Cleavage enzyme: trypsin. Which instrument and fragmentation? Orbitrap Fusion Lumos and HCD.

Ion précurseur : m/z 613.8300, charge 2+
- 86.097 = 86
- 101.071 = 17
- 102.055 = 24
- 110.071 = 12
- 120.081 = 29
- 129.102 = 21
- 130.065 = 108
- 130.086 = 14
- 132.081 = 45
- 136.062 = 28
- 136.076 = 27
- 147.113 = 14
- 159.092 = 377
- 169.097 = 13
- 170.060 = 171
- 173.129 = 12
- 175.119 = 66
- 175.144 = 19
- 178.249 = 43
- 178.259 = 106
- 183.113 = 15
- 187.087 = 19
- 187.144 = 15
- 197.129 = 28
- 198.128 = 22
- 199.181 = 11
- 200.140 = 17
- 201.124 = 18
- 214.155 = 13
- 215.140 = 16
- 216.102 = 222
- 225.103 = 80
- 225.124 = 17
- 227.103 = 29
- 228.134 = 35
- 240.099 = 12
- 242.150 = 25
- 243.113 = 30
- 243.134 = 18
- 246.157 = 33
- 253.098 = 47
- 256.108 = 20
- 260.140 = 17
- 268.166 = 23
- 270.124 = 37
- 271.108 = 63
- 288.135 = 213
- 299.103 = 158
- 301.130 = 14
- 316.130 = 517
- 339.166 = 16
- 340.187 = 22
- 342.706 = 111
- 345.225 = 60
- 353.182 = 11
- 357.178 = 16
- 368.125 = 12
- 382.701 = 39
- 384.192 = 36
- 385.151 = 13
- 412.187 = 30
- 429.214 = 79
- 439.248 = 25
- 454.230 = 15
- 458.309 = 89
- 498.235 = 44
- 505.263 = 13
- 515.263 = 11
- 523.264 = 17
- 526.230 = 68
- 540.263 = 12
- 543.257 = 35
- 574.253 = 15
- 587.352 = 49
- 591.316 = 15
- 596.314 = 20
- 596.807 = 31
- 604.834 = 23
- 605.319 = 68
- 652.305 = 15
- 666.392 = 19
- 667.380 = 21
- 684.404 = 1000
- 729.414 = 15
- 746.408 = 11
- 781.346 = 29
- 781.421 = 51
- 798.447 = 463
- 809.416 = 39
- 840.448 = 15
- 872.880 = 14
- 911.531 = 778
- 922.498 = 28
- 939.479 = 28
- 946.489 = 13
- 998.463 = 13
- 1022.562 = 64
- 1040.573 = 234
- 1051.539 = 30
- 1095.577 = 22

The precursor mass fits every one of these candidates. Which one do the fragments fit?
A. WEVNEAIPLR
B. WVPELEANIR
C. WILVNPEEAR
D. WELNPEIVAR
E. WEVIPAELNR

Candidate D.

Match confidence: firm, 99%
Fragment matches: 684.404 [y6] | 911.531 [y8] | 316.130 [b2] | 798.447 [y7] | 159.092 [immonium W] | 1040.573 [y9] | 288.135 [a2] | 342.706 [y6++] | 458.309 [y4] | 86.097 [immonium L/I] | 429.214 [b3] | 605.319 [precursor-NH3++] | 526.230 [b4-NH3] | 175.119 [y1] | 1022.562 [y9-H2O] | 345.225 [y3] | 781.421 [y7-NH3] | 587.352 [y5] | 543.257 [b4] | 228.134 [int LN] | 246.157 [y2] | 227.103 [int PE] | 102.055 [immonium E] | 340.187 [int PEI] | 667.380 [y6-NH3] | 666.392 [y6-H2O] | 243.134 [int EL] | 200.140 [int LN-CO] | 225.124 [int EL-H2O] | 339.166 [int ELN-H2O] | 215.140 [int EL-CO] | 357.178 [int ELN] | 454.230 [int ELNP] | 515.263 [a4]